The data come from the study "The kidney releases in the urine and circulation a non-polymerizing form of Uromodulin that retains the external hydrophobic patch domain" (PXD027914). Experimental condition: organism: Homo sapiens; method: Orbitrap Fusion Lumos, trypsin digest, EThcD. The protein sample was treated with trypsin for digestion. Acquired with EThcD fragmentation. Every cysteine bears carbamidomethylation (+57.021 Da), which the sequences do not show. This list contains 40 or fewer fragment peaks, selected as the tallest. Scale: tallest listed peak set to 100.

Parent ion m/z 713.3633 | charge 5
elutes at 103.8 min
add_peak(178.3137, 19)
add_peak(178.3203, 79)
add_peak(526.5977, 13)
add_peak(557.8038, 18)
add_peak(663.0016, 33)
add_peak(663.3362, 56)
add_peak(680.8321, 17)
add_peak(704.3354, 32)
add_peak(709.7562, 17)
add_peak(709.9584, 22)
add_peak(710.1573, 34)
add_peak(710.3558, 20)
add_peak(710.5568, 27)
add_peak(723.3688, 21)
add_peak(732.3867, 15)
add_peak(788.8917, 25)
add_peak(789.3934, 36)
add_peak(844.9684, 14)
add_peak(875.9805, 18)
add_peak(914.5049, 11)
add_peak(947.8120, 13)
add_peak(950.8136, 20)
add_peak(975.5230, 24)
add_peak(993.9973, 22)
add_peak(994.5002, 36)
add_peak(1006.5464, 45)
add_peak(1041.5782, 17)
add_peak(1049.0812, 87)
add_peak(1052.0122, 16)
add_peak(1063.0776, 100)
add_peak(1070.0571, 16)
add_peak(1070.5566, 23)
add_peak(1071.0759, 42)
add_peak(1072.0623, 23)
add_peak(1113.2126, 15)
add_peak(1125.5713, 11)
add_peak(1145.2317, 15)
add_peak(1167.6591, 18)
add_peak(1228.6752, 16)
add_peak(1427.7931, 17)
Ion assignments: 663.0016 y18³⁺, 663.3362 y18³⁺+i, 709.7562 p-H2O⁵⁺, 709.9584 p-NH3⁵⁺, 710.1573 p-NH3⁵⁺+i, 710.3558 p-NH3⁵⁺+2i, 710.5568 p-NH3⁵⁺+3i, 788.8917 b16²⁺, 789.3934 b16²⁺+i, 993.9973 y18²⁺, 994.5002 y18²⁺+i, 1125.5713 y10-H2O, 1145.2317 c33³⁺
Plausible peptides:
- VIHAGQSPDPTTGALMPPIYANSTYLQDSPGVHK, tentative, 60%
- something else, tentative, 40%
Precursor neutral mass: 3561.780 Da